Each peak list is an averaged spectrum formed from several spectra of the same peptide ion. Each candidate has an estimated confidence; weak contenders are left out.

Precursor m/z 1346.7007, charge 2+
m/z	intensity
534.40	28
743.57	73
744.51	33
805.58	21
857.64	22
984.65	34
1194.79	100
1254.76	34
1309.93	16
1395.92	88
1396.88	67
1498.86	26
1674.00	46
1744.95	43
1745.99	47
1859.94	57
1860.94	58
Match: VSPAIDHLDAYDSNPLQLGLAVVER
Probability correct: 0.90
Also possible: nothing close
Modified residues: none
Formula: C119H190N32O39
Calculated monoisotopic mass: 2691.3868 Da
Cleavages seen: 7 of 24
Ion assignments: y11+ (1194.79); y13+ (1395.92); y7+ (743.57); y13+ 13C (1396.88); y17+ 13C (1860.94); y17+ (1859.94); y16+ 13C (1745.99); y15+ (1674.00); y16+ (1744.95); y9+ (984.65); y7+ 13C (744.51); b14+ (1498.86); a8+ (805.58)

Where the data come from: Taxonomy: Zea mays. Note that fragmentation was by HCD. Fragment tolerance: 0.5 m/z.